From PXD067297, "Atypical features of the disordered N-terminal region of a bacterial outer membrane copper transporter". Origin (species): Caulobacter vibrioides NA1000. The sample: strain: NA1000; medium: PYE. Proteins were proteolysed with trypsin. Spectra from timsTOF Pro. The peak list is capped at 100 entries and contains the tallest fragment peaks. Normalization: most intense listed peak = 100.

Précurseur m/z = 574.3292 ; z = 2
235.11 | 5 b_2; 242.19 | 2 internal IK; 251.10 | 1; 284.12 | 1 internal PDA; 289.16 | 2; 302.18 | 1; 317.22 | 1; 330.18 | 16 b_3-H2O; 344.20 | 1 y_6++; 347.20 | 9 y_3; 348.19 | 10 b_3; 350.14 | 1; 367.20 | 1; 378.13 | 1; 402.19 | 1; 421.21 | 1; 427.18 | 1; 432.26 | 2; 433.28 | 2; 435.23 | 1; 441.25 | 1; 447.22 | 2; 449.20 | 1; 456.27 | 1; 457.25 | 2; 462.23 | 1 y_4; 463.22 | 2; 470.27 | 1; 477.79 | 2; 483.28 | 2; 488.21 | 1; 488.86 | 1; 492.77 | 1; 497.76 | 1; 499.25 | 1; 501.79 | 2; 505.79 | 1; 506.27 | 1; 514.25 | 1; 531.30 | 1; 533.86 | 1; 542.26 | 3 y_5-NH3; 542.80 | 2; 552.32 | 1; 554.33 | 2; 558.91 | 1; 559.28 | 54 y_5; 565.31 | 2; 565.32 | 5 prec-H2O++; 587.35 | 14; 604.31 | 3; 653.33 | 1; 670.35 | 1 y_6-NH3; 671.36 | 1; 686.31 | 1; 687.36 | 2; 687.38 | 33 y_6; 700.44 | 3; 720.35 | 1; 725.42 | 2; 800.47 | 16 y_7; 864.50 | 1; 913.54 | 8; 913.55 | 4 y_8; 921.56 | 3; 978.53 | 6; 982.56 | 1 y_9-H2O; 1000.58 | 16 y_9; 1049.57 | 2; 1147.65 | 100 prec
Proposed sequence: FSIIKPDATR, probability 99%
Calculated mass: 1146.6397 Da
Mass error: +3.6 ppm
Matched intensity: 74%
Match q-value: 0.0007
Protein: Nucleoside diphosphate kinase (ndk, B8GW43)
Location: 6-15
Measured neutral mass: 1146.644 Da